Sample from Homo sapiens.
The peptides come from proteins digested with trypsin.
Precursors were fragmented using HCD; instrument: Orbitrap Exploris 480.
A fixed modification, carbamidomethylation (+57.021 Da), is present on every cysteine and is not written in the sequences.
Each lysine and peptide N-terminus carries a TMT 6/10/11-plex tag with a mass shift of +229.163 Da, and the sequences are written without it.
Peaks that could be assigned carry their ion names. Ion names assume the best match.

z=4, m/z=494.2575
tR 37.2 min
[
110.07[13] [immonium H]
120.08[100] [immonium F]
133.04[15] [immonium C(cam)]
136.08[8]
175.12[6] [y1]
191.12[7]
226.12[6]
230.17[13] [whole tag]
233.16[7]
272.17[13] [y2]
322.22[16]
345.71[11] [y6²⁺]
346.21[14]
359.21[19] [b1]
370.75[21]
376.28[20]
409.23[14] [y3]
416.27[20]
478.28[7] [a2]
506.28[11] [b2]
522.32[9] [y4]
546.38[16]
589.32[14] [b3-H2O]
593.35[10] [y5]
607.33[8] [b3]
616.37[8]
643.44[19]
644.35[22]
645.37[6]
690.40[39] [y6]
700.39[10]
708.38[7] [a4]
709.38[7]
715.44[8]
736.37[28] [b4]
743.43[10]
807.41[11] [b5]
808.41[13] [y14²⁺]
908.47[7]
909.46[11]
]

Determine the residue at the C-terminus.
Arginine, symbol R.

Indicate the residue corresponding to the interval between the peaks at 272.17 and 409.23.
The gap is 137.06, which matches histidine (H), residue mass 137.06.

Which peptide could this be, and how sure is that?
EFTEAFLGCPAIHPR (prob. 99%)